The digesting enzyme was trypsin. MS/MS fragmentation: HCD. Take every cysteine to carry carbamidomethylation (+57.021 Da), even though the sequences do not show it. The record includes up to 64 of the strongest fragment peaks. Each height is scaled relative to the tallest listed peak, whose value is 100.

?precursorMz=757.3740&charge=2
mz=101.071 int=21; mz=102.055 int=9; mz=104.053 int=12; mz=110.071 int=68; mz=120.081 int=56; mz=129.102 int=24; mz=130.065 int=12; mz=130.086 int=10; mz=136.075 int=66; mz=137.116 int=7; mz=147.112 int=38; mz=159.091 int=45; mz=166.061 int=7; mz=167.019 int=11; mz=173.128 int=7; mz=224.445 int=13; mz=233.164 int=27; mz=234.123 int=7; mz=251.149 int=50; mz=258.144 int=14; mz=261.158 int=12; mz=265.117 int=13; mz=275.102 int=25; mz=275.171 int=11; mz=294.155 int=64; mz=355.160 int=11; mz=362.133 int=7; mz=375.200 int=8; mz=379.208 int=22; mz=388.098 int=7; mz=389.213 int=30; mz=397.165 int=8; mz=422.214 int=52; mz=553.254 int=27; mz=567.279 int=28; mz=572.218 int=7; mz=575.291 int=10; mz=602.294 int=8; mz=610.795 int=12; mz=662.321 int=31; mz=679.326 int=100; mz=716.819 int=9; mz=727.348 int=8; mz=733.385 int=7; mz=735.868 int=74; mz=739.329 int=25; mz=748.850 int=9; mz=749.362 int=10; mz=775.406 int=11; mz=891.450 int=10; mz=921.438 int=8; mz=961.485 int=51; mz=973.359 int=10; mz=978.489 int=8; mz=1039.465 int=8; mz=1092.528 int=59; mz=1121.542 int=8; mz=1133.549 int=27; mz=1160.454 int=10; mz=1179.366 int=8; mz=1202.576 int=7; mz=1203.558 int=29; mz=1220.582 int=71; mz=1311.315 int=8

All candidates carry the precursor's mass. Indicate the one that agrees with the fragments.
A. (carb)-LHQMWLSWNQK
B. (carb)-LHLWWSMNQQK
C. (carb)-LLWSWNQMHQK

A, that is, (carb)-LHQMWLSWNQK. b and y ions matched: 15 for A, 7 for B and 3 for C.

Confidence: secure, 99%
Fragment assignments: 147.112 y1; 275.171 y2; 389.213 y3; 575.291 y4; 662.321 y5; 775.406 y6; 961.485 y7; 1092.528 y8; 1220.582 y9; 610.795 y9²⁺; 679.326 y10²⁺; 294.155 b2; 422.214 b3; 553.254 b4; 739.329 b5; 130.086 y1-NH3; 258.144 y2-NH3; 1202.576 y9-H2O; 1203.558 y9-NH3; 921.438 b7-H2O; 129.102 a1; 748.850 p-NH3²⁺; 397.165 int. HQM; 101.071 Imm-Q; 104.053 Imm-M; 110.071 Imm-H; 159.091 Imm-W